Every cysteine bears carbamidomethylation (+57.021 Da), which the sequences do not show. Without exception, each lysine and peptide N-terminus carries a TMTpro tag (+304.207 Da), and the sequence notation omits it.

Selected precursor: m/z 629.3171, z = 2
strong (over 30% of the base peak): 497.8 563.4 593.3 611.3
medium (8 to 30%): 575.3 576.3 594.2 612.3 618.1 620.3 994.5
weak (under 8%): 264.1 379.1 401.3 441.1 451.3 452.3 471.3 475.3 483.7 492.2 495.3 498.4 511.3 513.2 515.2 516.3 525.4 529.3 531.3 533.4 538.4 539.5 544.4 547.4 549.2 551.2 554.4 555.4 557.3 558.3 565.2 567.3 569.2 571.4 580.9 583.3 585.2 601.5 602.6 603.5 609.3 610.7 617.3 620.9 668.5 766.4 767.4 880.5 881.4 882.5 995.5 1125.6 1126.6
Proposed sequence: FWQDLMN (prob. 0.90)
Calculated mass: 1256.6184 Da | Bond coverage: 5 of 6 | From protein: T-complex protein 1 subunit beta (Cct2, Q5XIM9) | Taxon: Rattus norvegicus | Measured neutral mass: 1256.620 Da | Peptide ends: one end was not made by the enzyme
Peak identities:
y_2 264.1
b_1 452.3
y_4 492.2
b_3 766.4
b_4 881.4
b_4 isotope 882.5
b_5 994.5
b_5 isotope 995.5
b_6 1125.6
b_6 isotope 1126.6

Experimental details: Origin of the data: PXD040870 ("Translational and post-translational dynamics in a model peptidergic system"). The sample was prepared from Rattus norvegicus. Experimental condition: strain: Sprague Dawley; material: supraoptic nucleus (neuronal cell bodies); group: treatments mixed within TMT plex: control and 48 h water deprivation; fraction: 13. For digestion, trypsin was used. For these measurements the instrument was Orbitrap Fusion Lumos and fragmentation was done by CID. MS2 resolution: low (0.5 m/z tolerance).